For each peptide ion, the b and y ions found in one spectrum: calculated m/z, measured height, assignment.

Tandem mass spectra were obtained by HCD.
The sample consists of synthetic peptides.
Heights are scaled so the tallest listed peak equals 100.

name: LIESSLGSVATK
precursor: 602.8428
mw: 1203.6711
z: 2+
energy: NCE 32
ms2:
- [147.113, 11, "y1"]
- [227.175, 59, "b2"]
- [248.160, 10, "y2"]
- [319.198, 18, "y3"]
- [338.205, 2, "y7^2+"]
- [356.218, 9, "b3"]
- [418.266, 8, "y4"]
- [425.237, 1, "y9^2+"]
- [443.250, 2, "b4"]
- [489.759, 1, "y10^2+"]
- [505.298, 8, "y5"]
- [530.282, 2, "b5"]
- [546.301, 2, "y11^2+"]
- [562.320, 45, "y6"]
- [643.366, 1, "b6"]
- [675.404, 25, "y7"]
- [762.436, 31, "y8"]
- [849.468, 52, "y9"]
- [978.510, 100, "y10"]
- [1091.594, 9, "y11"]

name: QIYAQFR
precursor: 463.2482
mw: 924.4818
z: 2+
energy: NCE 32
ms2:
- [175.119, 10, "y1"]
- [242.150, 3, "b2"]
- [322.187, 13, "y2"]
- [342.677, 2, "y5^2+"]
- [405.213, 1, "b3"]
- [450.246, 26, "y3"]
- [476.250, 1, "b4"]
- [521.283, 52, "y4"]
- [684.346, 100, "y5"]
- [797.430, 7, "y6"]

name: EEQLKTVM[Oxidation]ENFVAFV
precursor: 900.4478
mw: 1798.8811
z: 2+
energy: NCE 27
ms2:
- [259.092, 3, "b2"]
- [265.155, 45, "y2"]
- [336.192, 12, "y3"]
- [387.151, 11, "b3"]
- [500.235, 9, "b4"]
- [552.766, 3, "b9^2+"]
- [609.787, 33, "b10^2+"]
- [628.330, 5, "b5"]
- [683.321, 100, "b11^2+"]
- [732.856, 18, "b12^2+"]
- [768.374, 22, "b13^2+"]
- [828.446, 5, "b7"]
- [841.908, 3, "b14^2+"]
- [975.482, 8, "b8"]
- [1104.524, 6, "b9"]
- [1218.567, 14, "b10"]
- [1365.635, 11, "b11"]
- [1464.704, 9, "b12"]
- [1535.741, 10, "b13"]

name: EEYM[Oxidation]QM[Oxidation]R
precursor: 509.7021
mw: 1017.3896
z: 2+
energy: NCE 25
ms2:
- [175.119, 43, "y1"]
- [259.092, 24, "b2"]
- [299.128, 16, "y4^2+"]
- [322.154, 22, "y2"]
- [380.659, 100, "y5^2+"]
- [450.213, 79, "y3"]
- [597.248, 44, "y4"]
- [760.312, 51, "y5"]

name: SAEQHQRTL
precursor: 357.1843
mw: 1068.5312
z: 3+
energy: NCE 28
ms2:
- [132.102, 21, "y1"]
- [159.076, 39, "b2"]
- [327.688, 82, "y5^2+"]
- [389.251, 40, "y3"]
- [456.238, 26, "y7^2+"]
- [491.757, 87, "y8^2+"]
- [517.309, 94, "y4"]
- [654.368, 100, "y5"]
- [782.427, 34, "y6"]

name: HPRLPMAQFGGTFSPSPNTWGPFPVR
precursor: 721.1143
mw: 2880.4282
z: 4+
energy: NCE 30
ms2:
- [175.119, 2, "y1"]
- [201.124, 2, "b5^3+"]
- [235.119, 2, "b2"]
- [371.240, 6, "y3"]
- [466.250, 2, "b8^2+"]
- [568.295, 1, "b10^2+"]
- [585.806, 5, "y10^2+"]
- [615.361, 12, "y5"]
- [629.322, 2, "y11^2+"]
- [647.330, 3, "b12^2+"]
- [672.383, 27, "y6"]
- [720.864, 6, "b13^2+"]
- [721.365, 100, "y13^2+"]
- [756.365, 3, "b21^3+"]
- [764.380, 10, "b14^2+"]
- [856.422, 9, "b16^2+"]
- [858.462, 10, "y7"]
- [931.493, 2, "b8"]
- [959.510, 8, "y8"]
- [1012.494, 2, "b19^2+"]
- [1073.553, 2, "y9"]
- [1170.605, 5, "y10"]

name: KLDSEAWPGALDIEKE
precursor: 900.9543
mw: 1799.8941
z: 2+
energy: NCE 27
ms2:
- [148.060, 4, "y1"]
- [242.186, 8, "b2"]
- [276.155, 37, "y2"]
- [357.213, 12, "b3"]
- [405.198, 15, "y3"]
- [444.245, 2, "b4"]
- [486.256, 2, "y9^2+"]
- [518.282, 13, "y4"]
- [528.261, 3, "b10^2+"]
- [573.288, 10, "b5"]
- [584.803, 2, "b11^2+"]
- [633.309, 11, "y5"]
- [642.317, 5, "b12^2+"]
- [644.325, 22, "b6"]
- [746.393, 7, "y6"]
- [763.380, 3, "b14^2+"]
- [817.430, 3, "y7"]
- [830.404, 87, "b7"]
- [874.452, 6, "y8"]
- [927.457, 5, "b8"]
- [971.504, 100, "y9"]
- [984.479, 2, "b9"]
- [1055.516, 8, "b10"]
- [1157.584, 13, "y10"]
- [1168.600, 7, "b11"]
- [1228.621, 9, "y11"]
- [1283.627, 10, "b12"]
- [1357.663, 2, "y12"]
- [1396.711, 7, "b13"]
- [1444.695, 2, "y13"]
- [1525.753, 3, "b14"]

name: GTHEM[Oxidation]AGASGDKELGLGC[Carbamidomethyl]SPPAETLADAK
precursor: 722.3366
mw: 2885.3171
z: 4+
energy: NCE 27
ms2:
- [147.113, 3, "y1"]
- [159.076, 1, "b2"]
- [218.150, 13, "y2"]
- [296.135, 2, "b3"]
- [333.177, 2, "y3"]
- [350.640, 1, "b7^2+"]
- [386.158, 2, "b8^2+"]
- [404.214, 4, "y4"]
- [425.178, 3, "b4"]
- [429.674, 2, "b9^2+"]
- [458.243, 7, "y9^2+"]
- [506.769, 100, "y10^2+"]
- [517.298, 3, "y5"]
- [524.244, 3, "b16^3+"]
- [543.251, 3, "b17^3+"]
- [550.285, 7, "y11^2+"]
- [572.213, 4, "b5"]
- [618.346, 12, "y6"]
- [630.300, 2, "y12^2+"]
- [643.250, 3, "b6"]
- [644.267, 3, "b13^2+"]
- [700.272, 3, "b7"]
- [700.809, 6, "b14^2+"]
- [729.320, 22, "b15^2+"]
- [747.388, 7, "y7"]
- [771.309, 6, "b8"]
- [785.862, 17, "b16^2+"]
- [814.373, 14, "b17^2+"]
- [818.425, 6, "y8"]
- [821.389, 3, "y25^3+"]
- [858.341, 2, "b9"]
- [894.388, 9, "b18^2+"]
- [915.478, 41, "y9"]
- [937.904, 21, "b19^2+"]
- [986.488, 2, "y19^2+"]
- [1012.531, 30, "y10"]
- [1030.389, 3, "b11"]
- [1099.563, 4, "y11"]

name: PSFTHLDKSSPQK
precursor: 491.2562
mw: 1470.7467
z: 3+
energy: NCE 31
ms2:
- [147.113, 41, "y1"]
- [185.092, 20, "b2"]
- [275.171, 12, "y2"]
- [337.695, 4, "y6^2+"]
- [372.224, 13, "y3"]
- [395.209, 4, "y7^2+"]
- [399.693, 10, "b7^2+"]
- [451.751, 11, "y8^2+"]
- [463.740, 8, "b8^2+"]
- [520.280, 21, "y9^2+"]
- [546.288, 19, "y5"]
- [550.772, 5, "b10^2+"]
- [570.267, 16, "b5"]
- [570.804, 16, "y10^2+"]
- [644.338, 36, "y11^2+"]
- [663.328, 10, "b12^2+"]
- [674.383, 12, "y6"]
- [687.854, 100, "y12^2+"]
- [789.410, 25, "y7"]
- [798.378, 7, "b7"]
- [902.494, 15, "y8"]

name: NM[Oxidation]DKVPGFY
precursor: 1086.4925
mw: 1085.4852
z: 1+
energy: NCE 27
ms2:
- [262.086, 10, "b2"]
- [377.113, 7, "b3"]
- [483.224, 9, "y4"]
- [505.208, 31, "b4"]
- [582.292, 3, "y5"]
- [604.276, 100, "b5"]
- [905.419, 7, "b8"]

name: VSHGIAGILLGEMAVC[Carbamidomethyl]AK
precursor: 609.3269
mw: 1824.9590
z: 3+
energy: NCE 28
ms2:
- [147.113, 4, "y1"]
- [218.150, 4, "y2"]
- [274.647, 1, "y5^2+"]
- [324.167, 1, "b3"]
- [340.167, 3, "y6^2+"]
- [368.211, 7, "b8^2+"]
- [378.181, 23, "y3"]
- [381.188, 2, "b4"]
- [424.753, 12, "b9^2+"]
- [477.249, 24, "y4"]
- [481.295, 3, "b10^2+"]
- [489.741, 7, "y9^2+"]
- [494.272, 6, "b5"]
- [509.806, 4, "b11^2+"]
- [546.283, 1, "y10^2+"]
- [548.286, 33, "y5"]
- [565.309, 7, "b6"]
- [574.327, 6, "b12^2+"]
- [622.331, 15, "b7"]
- [639.847, 1, "b13^2+"]
- [675.366, 1, "b14^2+"]
- [679.327, 33, "y6"]
- [735.415, 68, "b8"]
- [808.369, 20, "y7"]
- [848.499, 72, "b9"]
- [865.391, 100, "y8"]
- [961.583, 7, "b10"]
- [978.475, 20, "y9"]
- [1018.604, 4, "b11"]
- [1091.559, 3, "y10"]
- [1147.647, 7, "b12"]

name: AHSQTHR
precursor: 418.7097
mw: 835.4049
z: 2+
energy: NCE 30
ms2:
- [175.119, 21, "y1"]
- [209.103, 65, "b2"]
- [296.135, 5, "b3"]
- [312.178, 3, "y2"]
- [383.191, 34, "y6^2+"]
- [413.226, 5, "y3"]
- [541.284, 19, "y4"]
- [628.316, 100, "y5"]
- [765.375, 2, "y6"]